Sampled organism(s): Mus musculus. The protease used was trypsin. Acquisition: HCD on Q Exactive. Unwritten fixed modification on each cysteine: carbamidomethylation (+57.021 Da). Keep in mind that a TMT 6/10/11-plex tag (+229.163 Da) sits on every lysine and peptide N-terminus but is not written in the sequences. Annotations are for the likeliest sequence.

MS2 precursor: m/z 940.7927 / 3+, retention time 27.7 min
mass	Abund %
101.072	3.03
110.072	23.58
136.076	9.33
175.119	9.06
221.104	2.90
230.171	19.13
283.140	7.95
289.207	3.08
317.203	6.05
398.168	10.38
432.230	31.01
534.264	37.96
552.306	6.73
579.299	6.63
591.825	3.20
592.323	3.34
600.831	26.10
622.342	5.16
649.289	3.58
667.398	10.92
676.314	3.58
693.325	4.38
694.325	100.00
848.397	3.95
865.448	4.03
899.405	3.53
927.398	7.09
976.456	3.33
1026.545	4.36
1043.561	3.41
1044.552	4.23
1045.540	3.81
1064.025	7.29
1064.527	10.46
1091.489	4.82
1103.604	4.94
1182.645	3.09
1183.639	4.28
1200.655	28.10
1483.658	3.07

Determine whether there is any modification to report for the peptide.
No modification to report.

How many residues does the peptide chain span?
Peptide length = 21 residues.

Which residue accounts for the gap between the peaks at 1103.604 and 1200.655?
For a gap of 97.051, the match is proline (P), with residue mass 97.053.

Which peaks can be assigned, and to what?
101.072 is imm(Q), 110.072 is imm(H), 136.076 is imm(Y), 175.119 is y1, 230.171 is cleaved tag, 283.140 is internal PGQ, 289.207 is a1, 317.203 is b1, 398.168 is internal DPGQ, 432.230 is b2, 534.264 is y5, 552.306 is y8^2, 579.299 is b3, 591.825 is y9-18^2, 592.323 is y9-17^2, 600.831 is y9^2, 649.289 is y6, 667.398 is internal PPKD, 676.314 is b4-18, 694.325 is b4, 848.397 is b6, 865.448 is y13^2, 899.405 is b14-17^2, 976.456 is b7, 1064.025 is y17^2, 1064.527 is y17^2 iso1, 1091.489 is b8, 1103.604 is y8, 1182.645 is y9-18, 1183.639 is y9-17, 1200.655 is y9, 1483.658 is b11

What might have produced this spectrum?
SDFDPGQDTYQHPPKDSSGQR, 99%

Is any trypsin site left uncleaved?
Yes: after K15 (1 in all).

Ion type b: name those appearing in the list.
b1, b2, b3, b4, b6, b7, b8 and b11.

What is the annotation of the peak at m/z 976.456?
For m/z 976.456, the assignment is b7: the first 7 residues (SDFDPGQ), charge 1+.